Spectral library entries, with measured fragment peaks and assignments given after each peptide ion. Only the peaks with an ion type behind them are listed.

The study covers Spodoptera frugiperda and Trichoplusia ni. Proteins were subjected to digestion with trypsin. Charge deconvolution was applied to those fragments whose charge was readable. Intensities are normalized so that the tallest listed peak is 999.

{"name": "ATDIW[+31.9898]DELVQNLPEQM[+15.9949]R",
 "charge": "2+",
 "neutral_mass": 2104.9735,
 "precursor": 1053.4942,
 "ms2": {"155.081": [89, "b2-H2O"], "175.119": [213, "y1"], "270.108": [316, "b3-H2O"], "288.119": [335, "b3"], "322.154": [64, "y2"], "358.159": [68, "internal DEL"], "373.208": [151, "a4"], "386.214": [113, "y3-CH4SO"], "401.204": [84, "b4"], "447.187": [103, "internal DIW[+31.9898]"], "450.213": [93, "y3"], "463.146": [164, "internal W[+31.9898]DE"], "548.233": [62, "internal TDIW[+31.9898]"], "562.212": [71, "internal DIW[+31.9898]D"], "576.225": [141, "internal IW[+31.9898]DE"], "612.310": [999, "y5-CH4SO"], "619.270": [57, "b5"], "659.278": [62, "y5-NH3"], "676.307": [834, "y5"], "725.395": [192, "y6-CH4SO"], "789.393": [141, "y6"], "839.436": [299, "y7-CH4SO"], "845.325": [97, "b7-H2O"], "863.338": [93, "b7"], "903.432": [165, "y7"], "958.416": [58, "b8-H2O"], "967.494": [581, "y8-CH4SO"], "976.424": [62, "b8"], "1031.494": [328, "y8"], "1066.564": [445, "y9-CH4SO"], "1130.559": [173, "y9"], "1179.649": [226, "y10-CH4SO"], "1308.689": [116, "y11-CH4SO"], "1423.713": [144, "y12-CH4SO"]}}
Chance of being right: 90%